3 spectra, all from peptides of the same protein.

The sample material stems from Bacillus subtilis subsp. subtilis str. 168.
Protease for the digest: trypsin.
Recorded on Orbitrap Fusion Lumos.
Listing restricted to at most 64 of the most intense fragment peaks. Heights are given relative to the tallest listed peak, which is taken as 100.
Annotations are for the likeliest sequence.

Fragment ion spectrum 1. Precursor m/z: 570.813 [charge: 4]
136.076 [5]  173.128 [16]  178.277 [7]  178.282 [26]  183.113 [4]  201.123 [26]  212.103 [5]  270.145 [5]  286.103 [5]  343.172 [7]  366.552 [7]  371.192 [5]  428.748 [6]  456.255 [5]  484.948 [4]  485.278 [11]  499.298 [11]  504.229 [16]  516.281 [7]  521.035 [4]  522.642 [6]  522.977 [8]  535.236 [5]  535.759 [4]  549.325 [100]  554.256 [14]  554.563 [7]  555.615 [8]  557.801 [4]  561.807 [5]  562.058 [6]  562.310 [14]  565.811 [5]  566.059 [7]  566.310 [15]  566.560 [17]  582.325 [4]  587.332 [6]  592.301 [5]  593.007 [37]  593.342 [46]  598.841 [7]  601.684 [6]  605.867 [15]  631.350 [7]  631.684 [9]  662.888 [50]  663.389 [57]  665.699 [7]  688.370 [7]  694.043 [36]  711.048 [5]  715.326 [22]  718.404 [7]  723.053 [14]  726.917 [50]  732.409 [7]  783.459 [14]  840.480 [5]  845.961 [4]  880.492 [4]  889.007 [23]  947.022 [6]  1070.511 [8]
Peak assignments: 549.325 -> y9++; 366.552 -> y9+++; 605.867 -> y10++; 662.888 -> y11++; 726.917 -> y12++; 484.948 -> y12+++; 783.459 -> y13++; 522.642 -> y13+++; 840.480 -> y14++; 889.007 -> y15++; 593.007 -> y15+++; 631.350 -> y16+++; 694.043 -> y18+++; 723.053 -> y19+++; 201.123 -> b2+; 504.229 -> b5+; 715.326 -> b7+; 1070.511 -> b10+; 718.404 -> y12-NH3++; 880.492 -> y15-NH3++; 183.113 -> b2-H2O+; 270.145 -> b3-H2O+; 371.192 -> b4-H2O+; 173.128 -> a2+; 566.310 -> precursor-H2O++++; 566.560 -> precursor-NH3++++; 212.103 -> internal PN; 343.172 -> internal EGR; 522.977 -> y13+++ iso1; 593.342 -> y15+++ iso1; 631.684 -> y16+++ iso1; 663.389 -> y11++ iso1
Best match: LSSTDPNLQNIPIRLEEGRK [very strong]

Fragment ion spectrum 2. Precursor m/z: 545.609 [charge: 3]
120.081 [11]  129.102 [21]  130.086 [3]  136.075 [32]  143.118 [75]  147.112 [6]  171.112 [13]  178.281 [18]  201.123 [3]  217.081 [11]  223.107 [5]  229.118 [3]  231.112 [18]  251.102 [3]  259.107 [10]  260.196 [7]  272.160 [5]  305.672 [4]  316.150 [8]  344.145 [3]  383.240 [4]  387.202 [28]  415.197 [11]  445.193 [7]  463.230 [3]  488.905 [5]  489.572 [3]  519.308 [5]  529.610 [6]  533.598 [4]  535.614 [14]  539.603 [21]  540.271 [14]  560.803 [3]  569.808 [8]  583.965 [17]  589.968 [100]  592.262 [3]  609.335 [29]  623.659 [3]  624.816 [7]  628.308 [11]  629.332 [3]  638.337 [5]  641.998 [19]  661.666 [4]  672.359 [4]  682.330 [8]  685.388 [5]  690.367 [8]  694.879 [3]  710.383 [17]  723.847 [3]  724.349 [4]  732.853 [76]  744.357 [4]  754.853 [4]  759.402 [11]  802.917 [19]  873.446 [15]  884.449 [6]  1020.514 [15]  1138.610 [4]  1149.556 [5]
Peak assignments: 147.112 -> y1+; 383.240 -> y3+; 609.335 -> y5+; 710.383 -> y6+; 873.446 -> y7+; 1020.514 -> y8+; 1149.556 -> y9+; 624.816 -> y10++; 682.330 -> y11++; 732.853 -> y12++; 488.905 -> y12+++; 171.112 -> b2+; 272.160 -> b3+; 129.102 -> y1-H2O+; 130.086 -> y1-NH3+; 723.847 -> y12-H2O++; 744.357 -> b7-H2O+; 143.118 -> a2+; 539.603 -> precursor-H2O+++; 201.123 -> internal VE-CO; 217.081 -> internal TD; 229.118 -> internal VE; 316.150 -> internal TDV; 344.145 -> internal DVE; 445.193 -> internal TDVE; 463.230 -> internal PEHV; 120.081 -> imm F; 136.075 -> imm Y; 724.349 -> y12-H2O++ iso1
Best match: GITDVEFYTPEHVK [very strong]

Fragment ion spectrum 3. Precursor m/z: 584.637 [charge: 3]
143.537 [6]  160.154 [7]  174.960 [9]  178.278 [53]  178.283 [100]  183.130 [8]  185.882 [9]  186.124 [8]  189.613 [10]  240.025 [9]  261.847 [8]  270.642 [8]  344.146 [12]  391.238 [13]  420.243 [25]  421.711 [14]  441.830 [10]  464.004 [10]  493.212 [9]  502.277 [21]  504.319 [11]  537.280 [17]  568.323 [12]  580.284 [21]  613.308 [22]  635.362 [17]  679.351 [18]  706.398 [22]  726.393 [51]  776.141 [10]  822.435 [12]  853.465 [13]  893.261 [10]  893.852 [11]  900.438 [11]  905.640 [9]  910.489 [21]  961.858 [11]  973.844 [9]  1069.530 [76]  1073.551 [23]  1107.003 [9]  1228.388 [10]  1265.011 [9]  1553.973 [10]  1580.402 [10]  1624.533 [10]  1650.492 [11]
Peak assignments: 391.238 -> y3+; 504.319 -> y4+; 635.362 -> y5+; 706.398 -> y6+; 853.465 -> y7+; 910.489 -> y8+; 1073.551 -> y9+; 537.280 -> y9++; 580.284 -> b6+; 679.351 -> b7+; 421.711 -> b8++
Best match: GVHTNAVYGFAMILMK [very strong]

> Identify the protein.
DNA polymerase I (polA, O34996).

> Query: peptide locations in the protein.
GVHTNAVYGFAMILMK (31-46), GITDVEFYTPEHVK (155-168), LSSTDPNLQNIPIRLEEGRK (620-639).

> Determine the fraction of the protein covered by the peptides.
The protein has 880 residues and they cover 50 of them (6%).